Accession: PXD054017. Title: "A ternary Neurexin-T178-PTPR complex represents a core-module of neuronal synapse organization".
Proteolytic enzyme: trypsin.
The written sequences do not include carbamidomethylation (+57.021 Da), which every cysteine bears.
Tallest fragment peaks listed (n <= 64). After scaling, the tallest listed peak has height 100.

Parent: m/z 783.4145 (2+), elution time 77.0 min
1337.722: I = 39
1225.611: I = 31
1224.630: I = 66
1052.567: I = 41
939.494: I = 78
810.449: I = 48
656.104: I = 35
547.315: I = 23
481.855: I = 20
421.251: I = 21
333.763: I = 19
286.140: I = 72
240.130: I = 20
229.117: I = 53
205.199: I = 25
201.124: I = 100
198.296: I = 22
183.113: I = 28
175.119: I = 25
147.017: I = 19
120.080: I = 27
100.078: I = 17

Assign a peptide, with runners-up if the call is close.
EVLGDLEEFLVFR
Chance of being right: 99%

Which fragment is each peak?
120.080 = immonium F; 175.119 = y1; 201.124 = a2; 229.117 = b2; 286.140 = int(LGD); 421.251 = y3; 810.449 = y6; 939.494 = y7; 1052.567 = y8; 1224.630 = y10; 1337.722 = y11

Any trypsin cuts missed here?
No missed cleavages.